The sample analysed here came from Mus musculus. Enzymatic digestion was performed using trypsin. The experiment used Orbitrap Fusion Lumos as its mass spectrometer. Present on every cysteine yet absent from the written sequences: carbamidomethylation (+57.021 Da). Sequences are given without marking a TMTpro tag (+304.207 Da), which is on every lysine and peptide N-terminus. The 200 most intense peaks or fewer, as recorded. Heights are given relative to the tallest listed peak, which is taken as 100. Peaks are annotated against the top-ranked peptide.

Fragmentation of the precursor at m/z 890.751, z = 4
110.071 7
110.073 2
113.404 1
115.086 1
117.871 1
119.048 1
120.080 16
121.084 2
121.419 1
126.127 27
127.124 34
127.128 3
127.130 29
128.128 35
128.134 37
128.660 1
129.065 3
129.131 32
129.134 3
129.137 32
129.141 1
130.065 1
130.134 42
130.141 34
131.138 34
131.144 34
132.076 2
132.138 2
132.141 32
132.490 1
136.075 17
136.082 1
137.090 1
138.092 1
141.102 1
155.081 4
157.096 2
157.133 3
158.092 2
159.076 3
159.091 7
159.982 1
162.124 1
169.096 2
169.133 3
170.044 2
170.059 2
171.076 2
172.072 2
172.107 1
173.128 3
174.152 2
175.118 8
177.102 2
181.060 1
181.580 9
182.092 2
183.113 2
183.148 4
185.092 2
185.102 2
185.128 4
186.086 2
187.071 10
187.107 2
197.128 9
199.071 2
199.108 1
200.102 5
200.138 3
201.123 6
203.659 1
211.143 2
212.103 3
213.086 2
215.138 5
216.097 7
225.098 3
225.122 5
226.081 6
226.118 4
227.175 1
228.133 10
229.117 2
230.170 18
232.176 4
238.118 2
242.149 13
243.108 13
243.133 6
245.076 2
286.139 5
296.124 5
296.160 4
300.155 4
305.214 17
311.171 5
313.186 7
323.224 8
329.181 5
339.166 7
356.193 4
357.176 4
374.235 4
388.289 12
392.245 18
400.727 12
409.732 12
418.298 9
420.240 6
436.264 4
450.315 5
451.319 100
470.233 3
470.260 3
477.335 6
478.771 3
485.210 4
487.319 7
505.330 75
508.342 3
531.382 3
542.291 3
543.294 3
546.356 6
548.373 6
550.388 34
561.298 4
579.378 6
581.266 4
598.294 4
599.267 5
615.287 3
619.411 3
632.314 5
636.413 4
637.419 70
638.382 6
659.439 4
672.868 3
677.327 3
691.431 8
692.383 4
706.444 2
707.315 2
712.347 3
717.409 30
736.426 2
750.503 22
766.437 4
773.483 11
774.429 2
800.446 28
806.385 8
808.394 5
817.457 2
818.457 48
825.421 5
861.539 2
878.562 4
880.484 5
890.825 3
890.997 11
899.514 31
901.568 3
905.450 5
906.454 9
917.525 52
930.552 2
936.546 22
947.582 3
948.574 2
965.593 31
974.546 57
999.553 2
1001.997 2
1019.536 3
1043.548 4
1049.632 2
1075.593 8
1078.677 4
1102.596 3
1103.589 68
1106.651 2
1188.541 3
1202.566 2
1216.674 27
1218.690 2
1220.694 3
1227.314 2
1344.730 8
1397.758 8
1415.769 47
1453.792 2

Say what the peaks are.
451.319 = y1, 550.388 = y2, 637.419 = y3, 750.503 = y4, 878.562 = y5, 965.593 = y6, 1078.677 = y7, 392.245 = b1, 505.330 = b2, 717.409 = b4, 818.457 = b5, 917.525 = b6, 974.546 = b7, 1103.589 = b8, 1216.674 = b9, 1344.730 = b10, 1415.769 = b11, 619.411 = y3-H2O, 861.539 = y5-NH3, 947.582 = y6-H2O, 948.574 = y6-NH3, 1220.694 = y19-NH3++, 487.319 = b2-H2O, 800.446 = b5-H2O, 899.514 = b6-H2O, 1397.758 = b11-H2O, 477.335 = a2, 1075.593 = a8, 157.096 = int VG, 157.133 = int AI-CO, 159.076 = int GE-CO, 169.096 = int SV-H2O, 172.107 = int QA-CO, 173.128 = int TV-CO, 183.113 = int TV-H2O, 183.148 = int IP-CO, 185.092 = int PD-CO, 185.128 = int AI, 187.071 = int GE, 187.107 = int SV, 200.102 = int QA, 200.138 = int LN-CO, 201.123 = int TV, 211.143 = int IP, 213.086 = int PD, 215.138 = int EL-CO, 216.097 = int SQ, 225.122 = int EL-H2O, 228.133 = int LN, 242.149 = int LQ, 243.108 = int NQ, 243.133 = int EL, 286.139 = int VGE, 300.155 = int GEL, 311.171 = int QIS-H2O, 313.186 = int LQA, 329.181 = int QIS, 339.166 = int ELN-H2O, 356.193 = int LNQ, 357.176 = int ELN, 470.233 = int NLNQ, 470.260 = int IELN, 485.210 = int NQNQ, 599.267 = int PDTVGE, 305.214 = cleaved tag, 126.127 = tag reporter, 127.124 = tag reporter, 127.128 = tag reporter, 127.130 = tag reporter, 128.128 = tag reporter, 128.134 = tag reporter, 129.131 = tag reporter, 129.134 = tag reporter, 129.137 = tag reporter, 129.141 = tag reporter, 130.134 = tag reporter, 130.141 = tag reporter, 131.138 = tag reporter, 131.144 = tag reporter, 132.138 = tag reporter, 132.141 = tag reporter

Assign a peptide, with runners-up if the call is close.
SIPDTVGELQAIELNLNQNQISQLSVK
Assignment confidence: 0.99

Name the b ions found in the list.
b1, b2, b4, b5, b6, b7, b8, b9, b10 and b11.

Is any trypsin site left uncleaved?
Zero.

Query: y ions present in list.
y1, y2, y3, y4, y5, y6 and y7.